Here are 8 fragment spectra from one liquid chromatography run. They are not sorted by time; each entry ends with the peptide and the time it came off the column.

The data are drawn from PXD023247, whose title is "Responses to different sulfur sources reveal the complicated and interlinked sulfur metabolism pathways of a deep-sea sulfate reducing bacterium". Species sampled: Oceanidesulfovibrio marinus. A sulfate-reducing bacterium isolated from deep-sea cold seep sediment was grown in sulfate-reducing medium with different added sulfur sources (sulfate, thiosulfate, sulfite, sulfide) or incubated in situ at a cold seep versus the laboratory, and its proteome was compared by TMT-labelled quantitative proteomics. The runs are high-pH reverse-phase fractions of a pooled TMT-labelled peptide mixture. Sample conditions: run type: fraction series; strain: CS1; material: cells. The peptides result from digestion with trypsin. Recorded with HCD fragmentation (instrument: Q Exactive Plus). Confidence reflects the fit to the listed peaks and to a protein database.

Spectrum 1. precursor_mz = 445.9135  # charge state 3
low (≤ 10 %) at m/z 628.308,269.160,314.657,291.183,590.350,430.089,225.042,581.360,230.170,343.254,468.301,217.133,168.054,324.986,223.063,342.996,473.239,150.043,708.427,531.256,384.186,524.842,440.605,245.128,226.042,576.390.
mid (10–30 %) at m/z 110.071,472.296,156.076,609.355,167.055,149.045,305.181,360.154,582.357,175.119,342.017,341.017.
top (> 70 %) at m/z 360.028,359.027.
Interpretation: (+229.16)-LEHVPFDLH
Estimated confidence: 99%
Peak assignments: 110.071 is immonium H | 156.076 is y1 | 230.170 is intact tag | 269.160 is y2 | 305.181 is b3 2+ | 314.657 is y5 2+ | 343.254 is b1 | 360.154 is internal PFD | 384.186 is y3 | 472.296 is b2 | 473.239 is internal PFDL | 531.256 is y4 | 581.360 is a3 | 609.355 is b3 | 628.308 is y5 | 708.427 is b4
tR = 37.2 min

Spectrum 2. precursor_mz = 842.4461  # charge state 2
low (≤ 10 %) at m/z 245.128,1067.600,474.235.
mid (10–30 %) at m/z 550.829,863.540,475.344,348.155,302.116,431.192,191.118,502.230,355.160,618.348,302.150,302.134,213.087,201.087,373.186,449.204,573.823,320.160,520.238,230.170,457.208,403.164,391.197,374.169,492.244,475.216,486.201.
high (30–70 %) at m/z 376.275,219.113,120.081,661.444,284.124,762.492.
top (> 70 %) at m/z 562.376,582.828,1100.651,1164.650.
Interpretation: FAETAPGM(+15.99)TTVSVK(+229.16)
Estimated confidence: 98%
Peak assignments: 120.081 is immonium F | 191.118 is a2 | 201.087 is internal AE | 219.113 is b2 | 230.170 is intact tag | 284.124 is internal AET-H2O | 302.116 is internal PGM(+15.99) | 302.134 is internal AET | 320.160 is a3 | 348.155 is b3 | 376.275 is y1 | 403.164 is internal PGM(+15.99)T | 431.192 is b4-H2O | 449.204 is b4 | 475.344 is y2 | 492.244 is a5 | 502.230 is b5-H2O | 520.238 is b5 | 550.829 is y9-CH4SO 2+ | 562.376 is y3 | 573.823 is y9-H2O 2+ | 582.828 is y9 2+ | 618.348 is y10 2+ | 661.444 is y4 | 762.492 is y5 | 863.540 is y6 | 1067.600 is y8 | 1100.651 is y9-CH4SO | 1164.650 is y9
tR = 25.0 min

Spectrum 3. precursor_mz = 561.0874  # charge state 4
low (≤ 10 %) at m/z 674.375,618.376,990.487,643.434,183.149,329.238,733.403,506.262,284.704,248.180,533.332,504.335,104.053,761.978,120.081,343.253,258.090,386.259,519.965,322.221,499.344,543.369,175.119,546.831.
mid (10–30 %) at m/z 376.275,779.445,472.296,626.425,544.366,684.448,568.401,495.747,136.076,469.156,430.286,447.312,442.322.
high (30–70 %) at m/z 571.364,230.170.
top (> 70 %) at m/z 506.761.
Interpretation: (+229.16)-LEVIPIK(+229.16)PC(+57.02)N(+0.98)NQK(+229.16)
Estimated confidence: 95%
Peak assignments: 230.170 is intact tag | 258.090 is internal PC(+57.02) | 343.253 is b1 | 376.275 is y1 | 472.296 is b2 | 495.747 is y6 2+ | 504.335 is y2 | 519.965 is y9 3+ | 543.369 is a3 | 568.401 is internal PIK(+229.16) | 571.364 is b3 | 618.376 is y3 | 626.425 is b7 2+ | 674.375 is y7 2+ | 684.448 is b4 | 733.403 is y4 | 779.445 is y9 2+ | 990.487 is y6
tR = 42.4 min

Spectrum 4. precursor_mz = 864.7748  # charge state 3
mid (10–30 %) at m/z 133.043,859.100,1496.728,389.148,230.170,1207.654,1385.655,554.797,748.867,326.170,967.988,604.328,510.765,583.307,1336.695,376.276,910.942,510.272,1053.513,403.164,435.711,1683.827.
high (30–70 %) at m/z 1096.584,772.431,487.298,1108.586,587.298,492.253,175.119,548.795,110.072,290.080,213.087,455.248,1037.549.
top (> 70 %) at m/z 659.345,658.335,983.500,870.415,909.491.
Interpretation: (+229.16)-NQDAPDLIC(+57.02)EVAQHLGDNVVR
Estimated confidence: 99%
Peak assignments: 110.072 is immonium H | 133.043 is immonium C(cam) | 175.119 is y1 | 213.087 is internal PD | 230.170 is intact tag | 290.080 is internal C(+57.02)E | 326.170 is internal PDL | 389.148 is internal C(+57.02)EV | 403.164 is internal IC(+57.02)E | 455.248 is y8 2+ | 487.298 is y4 | 510.272 is y9-H2O 2+ | 510.765 is y9-NH3 2+ | 554.797 is y10 2+ | 587.298 is b3 | 604.328 is y11 2+ | 658.335 is b4 | 659.345 is y6 | 748.867 is y13 2+ | 772.431 is y7 | 859.100 is precursor-NH3 3+ | 870.415 is b6 | 909.491 is y8 | 910.942 is b14 2+ | 967.988 is y17 2+ | 983.500 is b7 | 1037.549 is y9 | 1053.513 is b17 2+ | 1096.584 is b8 | 1108.586 is y10 | 1207.654 is y11 | 1336.695 is y12 | 1385.655 is b10 | 1496.728 is y13 | 1683.827 is b13
tR = 52.0 min

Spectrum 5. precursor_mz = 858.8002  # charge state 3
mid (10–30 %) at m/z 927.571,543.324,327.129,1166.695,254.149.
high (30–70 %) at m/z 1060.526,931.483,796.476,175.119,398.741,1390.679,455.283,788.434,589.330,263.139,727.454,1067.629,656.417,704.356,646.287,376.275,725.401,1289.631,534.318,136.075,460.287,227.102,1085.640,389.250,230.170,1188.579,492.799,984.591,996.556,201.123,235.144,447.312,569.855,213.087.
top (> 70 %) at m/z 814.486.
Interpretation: (+229.16)-ALLEASLGTVTTQENLDEATIR
Estimated confidence: 99%
Peak assignments: 175.119 is y1 | 201.123 is internal SL | 230.170 is intact tag | 389.250 is y3 | 460.287 is y4 | 589.330 is y5 | 656.417 is b4 | 704.356 is y6 | 727.454 is b5 | 796.476 is b6-H2O | 814.486 is b6 | 927.571 is b7 | 931.483 is y8 | 984.591 is b8 | 1060.526 is y9 | 1067.629 is b9-H2O | 1085.640 is b9 | 1166.695 is b10-H2O | 1188.579 is y10 | 1289.631 is y11 | 1390.679 is y12
tR = 50.0 min

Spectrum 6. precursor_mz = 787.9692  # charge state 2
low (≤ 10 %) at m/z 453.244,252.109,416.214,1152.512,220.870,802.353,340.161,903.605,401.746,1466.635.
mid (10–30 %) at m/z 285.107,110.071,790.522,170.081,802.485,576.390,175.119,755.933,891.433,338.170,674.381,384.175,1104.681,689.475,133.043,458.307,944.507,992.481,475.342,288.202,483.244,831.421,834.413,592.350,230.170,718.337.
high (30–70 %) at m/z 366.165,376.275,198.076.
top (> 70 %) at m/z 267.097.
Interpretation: AGGATLSNLTLTVK(+229.16)
Estimated confidence: 99%
Peak assignments: 230.170 is intact tag | 340.161 is b5-H2O | 376.275 is y1 | 416.214 is internal TLSN | 453.244 is b6-H2O | 475.342 is y2 | 576.390 is y3 | 689.475 is y4 | 790.522 is y5 | 903.605 is y6 | 1104.681 is y8
tR = 39.7 min

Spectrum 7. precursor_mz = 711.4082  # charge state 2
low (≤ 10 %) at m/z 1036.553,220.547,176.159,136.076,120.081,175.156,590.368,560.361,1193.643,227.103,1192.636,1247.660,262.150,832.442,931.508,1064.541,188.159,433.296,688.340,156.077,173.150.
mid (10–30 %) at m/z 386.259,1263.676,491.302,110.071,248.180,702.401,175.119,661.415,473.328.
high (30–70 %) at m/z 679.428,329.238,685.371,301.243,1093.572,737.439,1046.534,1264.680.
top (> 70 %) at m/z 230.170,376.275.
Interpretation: (+229.16)-VGPSDFVDK(+229.16)
Estimated confidence: 99%
Peak assignments: 120.081 is immonium F | 230.170 is intact tag | 301.243 is a1 | 329.238 is b1 | 376.275 is y1 | 386.259 is b2 | 491.302 is y2 | 590.368 is y3 | 685.371 is b5 | 702.401 is precursor-H2O 2+ | 737.439 is y4 | 832.442 is b6 | 931.508 is b7 | 1036.553 is y7 | 1046.534 is b8 | 1093.572 is y8
tR = 35.1 min

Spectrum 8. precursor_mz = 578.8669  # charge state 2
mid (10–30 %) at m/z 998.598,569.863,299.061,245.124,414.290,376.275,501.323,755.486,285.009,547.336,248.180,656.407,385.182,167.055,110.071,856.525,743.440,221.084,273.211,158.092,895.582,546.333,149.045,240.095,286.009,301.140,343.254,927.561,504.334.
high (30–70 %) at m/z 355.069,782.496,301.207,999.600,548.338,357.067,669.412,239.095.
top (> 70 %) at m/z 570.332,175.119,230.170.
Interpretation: (+229.16)-ALSPALISR
Estimated confidence: 99%
Peak assignments: 158.092 is y1-NH3 | 175.119 is y1 | 230.170 is intact tag | 245.124 is y2-NH3 | 273.211 is a1 | 301.207 is b1 | 414.290 is b2 | 501.323 is b3 | 569.863 is precursor-H2O 2+ | 656.407 is y6 | 669.412 is b5 | 743.440 is y7 | 782.496 is b6 | 856.525 is y8 | 895.582 is b7
tR = 34.0 min